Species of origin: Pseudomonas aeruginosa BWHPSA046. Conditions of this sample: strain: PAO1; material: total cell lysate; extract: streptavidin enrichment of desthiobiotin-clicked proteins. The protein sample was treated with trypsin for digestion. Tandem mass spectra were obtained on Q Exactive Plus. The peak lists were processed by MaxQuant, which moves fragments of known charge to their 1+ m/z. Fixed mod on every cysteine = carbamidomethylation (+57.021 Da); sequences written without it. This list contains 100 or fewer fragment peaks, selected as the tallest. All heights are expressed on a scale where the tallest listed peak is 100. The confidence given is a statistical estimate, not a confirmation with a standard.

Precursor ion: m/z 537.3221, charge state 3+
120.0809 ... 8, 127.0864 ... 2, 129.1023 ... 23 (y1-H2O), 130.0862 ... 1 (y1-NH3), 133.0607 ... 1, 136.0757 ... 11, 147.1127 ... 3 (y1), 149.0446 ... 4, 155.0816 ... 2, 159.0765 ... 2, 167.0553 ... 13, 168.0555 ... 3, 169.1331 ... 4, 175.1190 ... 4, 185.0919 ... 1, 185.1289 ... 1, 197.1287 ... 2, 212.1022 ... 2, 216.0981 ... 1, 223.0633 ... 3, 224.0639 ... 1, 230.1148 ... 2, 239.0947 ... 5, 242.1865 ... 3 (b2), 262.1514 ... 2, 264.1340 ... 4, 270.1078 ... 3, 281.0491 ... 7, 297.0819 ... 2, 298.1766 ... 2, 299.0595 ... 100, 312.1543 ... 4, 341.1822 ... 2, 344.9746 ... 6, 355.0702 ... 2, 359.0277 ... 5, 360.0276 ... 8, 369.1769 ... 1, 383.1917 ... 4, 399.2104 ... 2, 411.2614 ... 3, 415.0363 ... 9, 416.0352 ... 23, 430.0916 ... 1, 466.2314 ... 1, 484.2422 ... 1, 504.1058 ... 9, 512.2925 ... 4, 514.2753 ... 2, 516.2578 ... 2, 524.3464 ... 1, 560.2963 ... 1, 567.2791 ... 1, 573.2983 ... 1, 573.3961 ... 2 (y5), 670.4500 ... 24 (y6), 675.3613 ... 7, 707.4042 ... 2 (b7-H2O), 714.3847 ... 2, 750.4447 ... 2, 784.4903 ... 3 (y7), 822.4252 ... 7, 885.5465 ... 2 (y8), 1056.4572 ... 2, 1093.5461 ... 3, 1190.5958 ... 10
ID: LKPVDATTNPSLLLK
Conf.: 90%
Molecular formula: C73H128N18O22 | Calculated monoisotopic mass: 1608.9451 Da | Mass error: -0.4 ppm | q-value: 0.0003 | Order not shown by the fragments: L1-K2, P3-T7, S11-L14